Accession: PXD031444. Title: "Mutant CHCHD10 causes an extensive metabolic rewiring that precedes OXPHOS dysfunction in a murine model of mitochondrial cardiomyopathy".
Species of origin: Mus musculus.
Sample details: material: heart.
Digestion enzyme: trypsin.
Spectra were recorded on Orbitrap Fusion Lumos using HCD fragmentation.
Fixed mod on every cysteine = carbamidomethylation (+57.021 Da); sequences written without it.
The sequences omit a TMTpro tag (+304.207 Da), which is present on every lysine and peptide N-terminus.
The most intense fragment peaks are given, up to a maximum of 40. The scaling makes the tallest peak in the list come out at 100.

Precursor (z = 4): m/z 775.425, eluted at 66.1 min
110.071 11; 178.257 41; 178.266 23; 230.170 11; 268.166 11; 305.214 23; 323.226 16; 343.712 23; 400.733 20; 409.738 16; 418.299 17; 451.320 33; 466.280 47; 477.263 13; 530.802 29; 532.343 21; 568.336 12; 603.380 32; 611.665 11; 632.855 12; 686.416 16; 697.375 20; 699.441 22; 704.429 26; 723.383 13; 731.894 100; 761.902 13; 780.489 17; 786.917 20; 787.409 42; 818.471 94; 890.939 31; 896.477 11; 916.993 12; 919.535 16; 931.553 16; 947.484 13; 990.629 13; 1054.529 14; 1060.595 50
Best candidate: LNATNIELATVQPGQNFHM[Oxidation]FTK (90%)
Modifications: oxidation on M19
Molecular formula: C126[13C]14H222N32[15N]4O40S
Monoisotopic mass: 3097.6516 Da
Bond coverage: 9 of 21
Protein: Proteasome subunit alpha type-5 (Psma5, Q9Z2U1)
Position in protein: 210-231
Organism: Mus musculus
Precursor neutral mass: 3097.671 Da
Order taken from the database: L8-M19, F20-T21
Explained peaks:
ion	m/z
H immonium	110.07
tag ion	305.21
b1	418.30
y1	451.32
b2	532.34
b3	603.38
b4-18	686.42
y3	699.44
b4	704.43
y16^3+	723.38
b5	818.47
y5-64	919.54
b6	931.55
b7	1060.60